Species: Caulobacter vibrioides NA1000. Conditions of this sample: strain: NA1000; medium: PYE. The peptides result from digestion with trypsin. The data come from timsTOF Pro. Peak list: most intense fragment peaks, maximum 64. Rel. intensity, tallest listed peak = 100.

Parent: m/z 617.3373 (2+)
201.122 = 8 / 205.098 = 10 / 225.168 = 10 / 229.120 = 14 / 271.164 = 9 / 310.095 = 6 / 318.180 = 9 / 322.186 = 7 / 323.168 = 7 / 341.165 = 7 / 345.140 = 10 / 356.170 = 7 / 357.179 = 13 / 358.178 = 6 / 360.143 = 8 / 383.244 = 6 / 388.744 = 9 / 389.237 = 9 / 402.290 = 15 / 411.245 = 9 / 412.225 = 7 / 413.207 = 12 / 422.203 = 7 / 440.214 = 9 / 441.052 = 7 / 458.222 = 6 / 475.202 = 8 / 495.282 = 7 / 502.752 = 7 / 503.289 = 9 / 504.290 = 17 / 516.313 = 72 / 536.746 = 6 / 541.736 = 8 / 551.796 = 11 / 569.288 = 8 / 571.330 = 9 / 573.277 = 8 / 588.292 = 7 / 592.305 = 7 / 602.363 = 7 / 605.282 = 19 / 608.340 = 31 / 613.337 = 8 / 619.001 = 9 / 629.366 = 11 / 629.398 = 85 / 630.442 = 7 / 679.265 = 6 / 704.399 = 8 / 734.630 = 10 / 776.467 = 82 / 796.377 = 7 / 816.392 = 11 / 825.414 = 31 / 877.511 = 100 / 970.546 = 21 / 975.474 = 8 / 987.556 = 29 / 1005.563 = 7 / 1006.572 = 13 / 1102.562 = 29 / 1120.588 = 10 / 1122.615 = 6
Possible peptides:
  LDQTFLDILR, 0.90
Modified residues: none
Intensity explained: 55%
Taxon: Caulobacter vibrioides
Precursor neutral mass: 1232.660 Da
Assignments: y7 = 877.511; y5 = 629.398; y6 = 776.467; y4 = 516.313; p-H2O^2+ = 608.340; y8-H2O = 987.556; b5 = 605.282; b2 = 229.120; b3 = 357.179; b7-NH3 = 816.392; y9-H2O^2+ = 551.796; y9 = 1120.588; int DQT = 345.140; y8^2+ = 503.289; b4-H2O = 440.214; y6^2+ = 388.744; a2 = 201.122; y8 = 1005.563; b4 = 458.222